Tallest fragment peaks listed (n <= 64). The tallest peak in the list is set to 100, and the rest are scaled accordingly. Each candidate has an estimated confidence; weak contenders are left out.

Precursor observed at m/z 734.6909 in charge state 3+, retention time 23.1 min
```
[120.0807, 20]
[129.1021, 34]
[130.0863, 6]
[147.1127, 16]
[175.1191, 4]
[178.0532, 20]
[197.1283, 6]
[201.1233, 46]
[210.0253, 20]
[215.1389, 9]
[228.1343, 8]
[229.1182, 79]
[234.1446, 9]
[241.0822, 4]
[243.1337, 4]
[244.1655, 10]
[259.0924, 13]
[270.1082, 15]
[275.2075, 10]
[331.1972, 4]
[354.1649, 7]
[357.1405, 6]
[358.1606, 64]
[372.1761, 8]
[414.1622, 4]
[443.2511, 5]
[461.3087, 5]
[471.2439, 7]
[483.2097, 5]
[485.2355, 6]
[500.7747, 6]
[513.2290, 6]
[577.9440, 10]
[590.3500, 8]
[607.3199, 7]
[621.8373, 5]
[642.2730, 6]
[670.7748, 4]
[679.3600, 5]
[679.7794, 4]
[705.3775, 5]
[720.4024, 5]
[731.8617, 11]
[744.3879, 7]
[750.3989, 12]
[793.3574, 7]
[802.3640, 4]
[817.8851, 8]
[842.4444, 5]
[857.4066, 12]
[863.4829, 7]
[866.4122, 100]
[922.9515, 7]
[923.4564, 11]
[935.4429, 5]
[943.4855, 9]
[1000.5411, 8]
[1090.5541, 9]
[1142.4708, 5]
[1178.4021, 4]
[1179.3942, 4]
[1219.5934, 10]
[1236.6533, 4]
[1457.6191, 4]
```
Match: VEELPGDSGVEFTHDESVKK (99%)
Monoisotopic mass: 2201.0488 Da
Explained intensity: 72%
Cleavages seen: 13 of 19
Measured neutral mass: 2201.051 Da
Fragment matches:
147.1127 y1+
275.2075 y2+
461.3087 y4+
590.3500 y5+
705.3775 y6+
943.4855 y8+
1090.5541 y9+
1219.5934 y10+
731.8617 y13++
817.8851 y15++
866.4122 y16++
922.9515 y17++
229.1182 b2+
358.1606 b3+
471.2439 b4+
129.1021 y1-H2O+
130.0863 y1-NH3+
857.4066 y16-H2O++
201.1233 a2+
443.2511 a4+
215.1389 internal EL-CO
241.0822 internal EE-H2O
243.1337 internal EL
259.0924 internal EE
270.1082 internal PGD
354.1649 internal EEL-H2O
357.1405 internal PGDS
372.1761 internal EEL
414.1622 internal PGDSG
513.2290 internal PGDSGV
120.0807 Imm-F
923.4564 y17++ isotope

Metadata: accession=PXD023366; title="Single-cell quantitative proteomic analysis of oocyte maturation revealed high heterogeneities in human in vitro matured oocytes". Species of origin: Homo sapiens. Experimental condition: material: oocyte (single cell); time: germinal vesicle stage; treatment: none (immature). The protein sample was treated with trypsin for digestion. Spectra from Q Exactive HF, fragmentation method HCD.